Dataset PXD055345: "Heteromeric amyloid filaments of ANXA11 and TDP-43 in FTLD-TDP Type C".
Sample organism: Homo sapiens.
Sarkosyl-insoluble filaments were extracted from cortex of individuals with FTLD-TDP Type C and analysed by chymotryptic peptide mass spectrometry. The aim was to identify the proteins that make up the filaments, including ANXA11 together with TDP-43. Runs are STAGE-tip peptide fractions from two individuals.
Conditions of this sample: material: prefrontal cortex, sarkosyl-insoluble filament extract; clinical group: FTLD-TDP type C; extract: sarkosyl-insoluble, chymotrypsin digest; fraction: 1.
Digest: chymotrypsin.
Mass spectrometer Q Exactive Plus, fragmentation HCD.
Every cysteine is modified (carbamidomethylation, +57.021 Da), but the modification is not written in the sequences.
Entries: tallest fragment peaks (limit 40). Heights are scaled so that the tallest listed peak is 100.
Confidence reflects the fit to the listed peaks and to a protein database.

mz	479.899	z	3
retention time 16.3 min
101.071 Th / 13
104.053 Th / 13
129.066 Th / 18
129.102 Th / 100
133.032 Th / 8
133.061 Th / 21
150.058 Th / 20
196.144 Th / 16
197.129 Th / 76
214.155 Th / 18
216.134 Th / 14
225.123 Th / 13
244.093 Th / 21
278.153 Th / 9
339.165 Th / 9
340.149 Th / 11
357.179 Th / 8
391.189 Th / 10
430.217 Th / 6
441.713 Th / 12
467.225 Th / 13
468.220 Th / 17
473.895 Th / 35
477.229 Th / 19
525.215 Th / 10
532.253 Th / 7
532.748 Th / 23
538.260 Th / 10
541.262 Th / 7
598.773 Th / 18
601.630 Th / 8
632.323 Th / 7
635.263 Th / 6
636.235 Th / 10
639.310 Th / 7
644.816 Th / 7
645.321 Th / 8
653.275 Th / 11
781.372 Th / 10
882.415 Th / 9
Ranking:
1. QIDQATKQCSKM: confident
PTMs: only the fixed ones
Explained intensity: 59%
Protein: Mammalian ependymin-related protein 1 (EPDR1, Q9UM22)
Precursor neutral mass: 1436.675 Da
Cleavage: one end was not made by the enzyme
Order not fixed by the main ion series: Q1-I2, C9-S10
Fragment ions: 101.07 [a1], 104.05 [immonium M], 150.06 [y1], 214.16 [a2], 216.13 [SK internal], 225.12 [b2-17], 244.09 [DQ internal], 278.15 [y2], 339.17 [b3-18], 340.15 [b3-17], 357.18 [b3], 391.19 [y6(2+)], 441.71 [y7(2+)], 467.23 [b4-18], 468.22 [y8-18(2+)], 473.90 [precursor-18(3+)], 477.23 [y8(2+)], 525.22 [y4], 532.25 [y9-18(2+)], 532.75 [y9-17(2+)], 538.26 [b5-18], 541.26 [y9(2+)], 598.77 [y10(2+)], 635.26 [y5-18], 639.31 [b6-18], 644.82 [b11(2+)], 645.32 [b11(2+) iso1], 653.28 [y5], 781.37 [y6], 882.42 [y7]